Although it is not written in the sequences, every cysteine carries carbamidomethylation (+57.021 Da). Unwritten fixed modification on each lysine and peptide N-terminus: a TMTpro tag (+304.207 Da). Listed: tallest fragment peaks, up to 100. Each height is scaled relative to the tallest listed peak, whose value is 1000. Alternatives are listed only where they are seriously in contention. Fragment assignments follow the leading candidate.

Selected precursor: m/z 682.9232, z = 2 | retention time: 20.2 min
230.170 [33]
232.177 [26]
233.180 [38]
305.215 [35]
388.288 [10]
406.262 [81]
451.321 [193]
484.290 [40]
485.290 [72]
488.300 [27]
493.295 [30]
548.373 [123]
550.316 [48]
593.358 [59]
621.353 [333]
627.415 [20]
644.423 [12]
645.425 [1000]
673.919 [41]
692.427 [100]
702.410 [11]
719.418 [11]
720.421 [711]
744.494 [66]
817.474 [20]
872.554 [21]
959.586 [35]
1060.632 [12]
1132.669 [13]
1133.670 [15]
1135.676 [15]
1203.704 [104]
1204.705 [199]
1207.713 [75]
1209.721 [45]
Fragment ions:
m/z 305.215: intact tag
m/z 406.262: b1
m/z 451.321: y1
m/z 493.295: b2
m/z 548.373: y2
m/z 550.316: b3
m/z 593.358: a4
m/z 621.353: b4
m/z 627.415: y3-18
m/z 645.425: y3
m/z 673.919: prec-18(2+)
m/z 692.427: a5
m/z 702.410: b5-18
m/z 720.421: b5
m/z 744.494: y4
m/z 817.474: b6
m/z 872.554: y6
m/z 959.586: y7
Sequence: TSGAVPPK, probability 0.99
Elemental formula: C49[13C]14H107N11[15N]4O17
Theoretical neutral mass: 1363.8320 Da
Precursor mass error: -0.1 ppm
Explained intensity: 80%
Bond coverage: 7 of 7
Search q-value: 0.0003
Species: Mus musculus
Measured neutral mass: 1363.832 Da
Order not shown by the fragments: none

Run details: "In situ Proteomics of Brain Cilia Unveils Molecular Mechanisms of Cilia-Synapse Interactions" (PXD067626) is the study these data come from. Source species: Mus musculus. Sample conditions: extract: streptavidin-enriched biotinylated proteins; fraction: fraction 7. Enzymatic digestion was performed using trypsin. Fragmentation mode: HCD.